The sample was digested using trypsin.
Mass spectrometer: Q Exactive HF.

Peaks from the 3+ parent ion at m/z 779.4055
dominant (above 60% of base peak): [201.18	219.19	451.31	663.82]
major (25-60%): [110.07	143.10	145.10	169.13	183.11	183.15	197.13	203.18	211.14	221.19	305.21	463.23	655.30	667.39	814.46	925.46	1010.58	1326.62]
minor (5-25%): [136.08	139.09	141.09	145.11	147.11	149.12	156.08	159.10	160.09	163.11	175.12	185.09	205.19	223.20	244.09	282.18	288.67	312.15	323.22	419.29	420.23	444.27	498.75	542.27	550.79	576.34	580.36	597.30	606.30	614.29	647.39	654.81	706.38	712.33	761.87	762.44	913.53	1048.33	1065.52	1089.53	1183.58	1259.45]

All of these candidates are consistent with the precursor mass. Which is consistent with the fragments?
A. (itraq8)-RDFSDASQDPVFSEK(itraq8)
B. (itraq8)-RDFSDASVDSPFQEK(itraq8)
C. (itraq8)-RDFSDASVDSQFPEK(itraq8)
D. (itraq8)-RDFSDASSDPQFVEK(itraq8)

Answer: A ((itraq8)-RDFSDASQDPVFSEK(itraq8)). Compare the matched b and y ions: 18 for A, 9 for B, 9 for C and 9 for D.

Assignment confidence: 99%
Fragment ions:
mz,ion
169.13,int. PV-28
197.13,int. PV
244.09,int. QD
288.67,b2^2
312.15,int. DPV
451.31,y1
463.23,b5^2
498.75,b6^2
542.27,b7^2
576.34,b2
580.36,y2
597.30,b8-18^2
606.30,b8^2
654.81,b9-18^2
655.30,b9-17^2
663.82,b9^2
667.39,y3
706.38,y10^2
712.33,b10^2
761.87,b11^2
814.46,y4
913.53,y5
925.46,b5
1010.58,y6
1065.52,b7-18
1326.62,b9